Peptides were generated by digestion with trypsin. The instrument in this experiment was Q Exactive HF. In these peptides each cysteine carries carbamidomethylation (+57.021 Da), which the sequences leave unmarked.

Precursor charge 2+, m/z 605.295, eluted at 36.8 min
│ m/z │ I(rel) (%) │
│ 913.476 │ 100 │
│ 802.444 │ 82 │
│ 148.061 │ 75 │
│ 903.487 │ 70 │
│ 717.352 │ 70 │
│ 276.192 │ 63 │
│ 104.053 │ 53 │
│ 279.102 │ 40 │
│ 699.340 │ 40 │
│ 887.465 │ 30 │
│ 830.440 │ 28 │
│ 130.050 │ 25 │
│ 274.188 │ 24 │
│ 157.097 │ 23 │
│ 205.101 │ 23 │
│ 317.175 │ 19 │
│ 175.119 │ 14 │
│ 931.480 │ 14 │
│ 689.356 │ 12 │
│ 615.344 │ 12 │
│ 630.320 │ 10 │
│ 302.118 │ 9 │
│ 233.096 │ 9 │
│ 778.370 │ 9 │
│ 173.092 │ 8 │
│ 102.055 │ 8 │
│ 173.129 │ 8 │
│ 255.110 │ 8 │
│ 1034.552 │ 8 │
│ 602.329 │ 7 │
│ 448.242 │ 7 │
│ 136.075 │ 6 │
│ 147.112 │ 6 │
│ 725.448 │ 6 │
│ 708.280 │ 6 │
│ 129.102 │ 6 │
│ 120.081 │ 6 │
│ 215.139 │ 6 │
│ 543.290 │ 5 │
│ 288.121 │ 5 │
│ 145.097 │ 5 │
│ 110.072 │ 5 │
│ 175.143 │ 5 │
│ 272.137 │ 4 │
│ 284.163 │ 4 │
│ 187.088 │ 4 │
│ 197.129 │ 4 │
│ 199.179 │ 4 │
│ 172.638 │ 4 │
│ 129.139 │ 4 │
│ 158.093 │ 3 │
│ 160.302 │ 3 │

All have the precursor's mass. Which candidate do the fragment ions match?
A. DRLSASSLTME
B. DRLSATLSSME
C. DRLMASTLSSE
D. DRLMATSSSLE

Candidate A. The counts of b and y ions that match are 8 for A, 5 for B, 2 for C and 2 for D.

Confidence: 99%
Fragment assignments:
m/z 102.055: Imm-E
m/z 104.053: Imm-M
m/z 130.050: y(1)-H2O
m/z 148.061: y(1)
m/z 197.129: internal-LT-H2O
m/z 205.101: internal-TM-CO
m/z 215.139: internal-LT
m/z 233.096: internal-TM
m/z 255.110: b(2)-NH3
m/z 272.137: b(2)
m/z 279.102: y(2)
m/z 543.290: b(5)
m/z 602.329: a(6)
m/z 630.320: b(6)
m/z 689.356: a(7)
m/z 699.340: b(7)-H2O
m/z 717.352: b(7)
m/z 802.444: a(8)
m/z 830.440: b(8)
m/z 903.487: a(9)
m/z 913.476: b(9)-H2O
m/z 931.480: b(9)